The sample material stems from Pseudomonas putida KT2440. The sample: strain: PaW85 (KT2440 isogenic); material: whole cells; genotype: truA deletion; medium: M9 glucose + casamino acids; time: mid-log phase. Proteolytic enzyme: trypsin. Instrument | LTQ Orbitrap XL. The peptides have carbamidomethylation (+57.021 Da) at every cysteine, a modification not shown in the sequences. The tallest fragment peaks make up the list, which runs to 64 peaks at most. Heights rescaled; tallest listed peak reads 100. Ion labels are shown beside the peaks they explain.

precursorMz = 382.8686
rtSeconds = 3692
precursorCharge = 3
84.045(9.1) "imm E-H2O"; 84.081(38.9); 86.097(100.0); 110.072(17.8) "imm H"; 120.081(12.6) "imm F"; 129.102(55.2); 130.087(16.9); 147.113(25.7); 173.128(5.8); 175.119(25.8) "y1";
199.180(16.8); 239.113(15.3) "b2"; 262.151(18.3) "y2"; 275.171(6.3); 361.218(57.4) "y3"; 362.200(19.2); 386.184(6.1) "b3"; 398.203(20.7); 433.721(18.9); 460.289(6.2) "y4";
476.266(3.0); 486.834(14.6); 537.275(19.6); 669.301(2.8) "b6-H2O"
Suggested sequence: THFAETVVSR
Confidence: 99%
Close rivals: none
Modified residues: none
Elemental formula: C50H79N15O16
Error: +0.9 ppm
Intensity explained: 32%
Backbone bonds with an ion: 6 of 9
Protein's organism: Pseudomonas putida
Residues whose order the peaks leave open: T1-H2, A4-T6